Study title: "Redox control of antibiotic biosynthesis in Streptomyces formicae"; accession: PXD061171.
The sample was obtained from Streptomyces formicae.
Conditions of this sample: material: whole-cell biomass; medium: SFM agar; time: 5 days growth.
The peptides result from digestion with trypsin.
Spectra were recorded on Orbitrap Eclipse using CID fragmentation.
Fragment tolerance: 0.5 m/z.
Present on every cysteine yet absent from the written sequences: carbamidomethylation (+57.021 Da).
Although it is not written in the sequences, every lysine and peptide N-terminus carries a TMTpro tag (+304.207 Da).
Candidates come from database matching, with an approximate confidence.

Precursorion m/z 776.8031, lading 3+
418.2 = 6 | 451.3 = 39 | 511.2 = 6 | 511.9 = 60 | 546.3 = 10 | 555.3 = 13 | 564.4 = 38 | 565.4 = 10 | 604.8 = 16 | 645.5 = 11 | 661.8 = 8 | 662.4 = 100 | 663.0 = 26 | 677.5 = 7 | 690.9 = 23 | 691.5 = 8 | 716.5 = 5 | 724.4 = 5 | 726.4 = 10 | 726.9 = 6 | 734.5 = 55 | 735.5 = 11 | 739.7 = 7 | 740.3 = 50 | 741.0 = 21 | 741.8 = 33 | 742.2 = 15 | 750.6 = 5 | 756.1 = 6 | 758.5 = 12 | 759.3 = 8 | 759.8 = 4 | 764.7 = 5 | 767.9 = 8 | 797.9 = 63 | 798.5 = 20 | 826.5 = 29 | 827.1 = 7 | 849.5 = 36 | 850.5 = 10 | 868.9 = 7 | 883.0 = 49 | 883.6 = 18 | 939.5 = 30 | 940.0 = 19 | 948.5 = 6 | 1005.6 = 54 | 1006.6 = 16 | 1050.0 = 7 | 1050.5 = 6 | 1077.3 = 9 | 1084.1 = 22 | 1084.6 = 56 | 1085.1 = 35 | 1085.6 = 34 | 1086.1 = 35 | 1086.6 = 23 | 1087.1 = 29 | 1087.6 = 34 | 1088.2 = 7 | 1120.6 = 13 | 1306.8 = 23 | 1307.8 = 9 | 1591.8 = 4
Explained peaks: 451.3: y1 +K | 564.4: y2 +L | 677.5: y3 +L | 734.5: y4 +G | 849.5: y5 +D | 948.5: y6 +V | 1005.6: y7 +G | 1120.6: y8 +D | 1306.8: y10 +SV | 767.9: y12(2+) +LD | 1591.8: y13 +G | 511.9: b4(2+) | 555.3: b5(2+) +S | 604.8: b6(2+) +V | 662.4: b7(2+) +D | 690.9: b8(2+) +G | 740.3: b9(2+) +V | 797.9: b10(2+) +D | 826.5: b11(2+) +G | 883.0: b12(2+) +L | 939.5: b13(2+) +L | 716.5: y4-18 | 565.4: y2+i | 735.5: y4+i | 850.5: y5+i | 1006.6: y7+i | 1307.8: y10+i
Ranking:
* KGLDSVDGVDGLLK: 99%
Modifications: only the fixed ones | Elemental formula: C85[13C]21H181N19[15N]6O31 | Theoretical neutral mass: 2327.3882 Da | Mass error: -0.3 ppm | Explained intensity: 57% | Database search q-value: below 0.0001 | From protein: Heme ABC transporter, cell surface heme and hemoprotein receptor HmuT (KY5_2270, A0A291Q6W2) | Location: 278-291 | Protein's organism: Streptomyces formicae | Measured neutral mass: 2327.387 Da | Order not shown by the fragments: L3-D4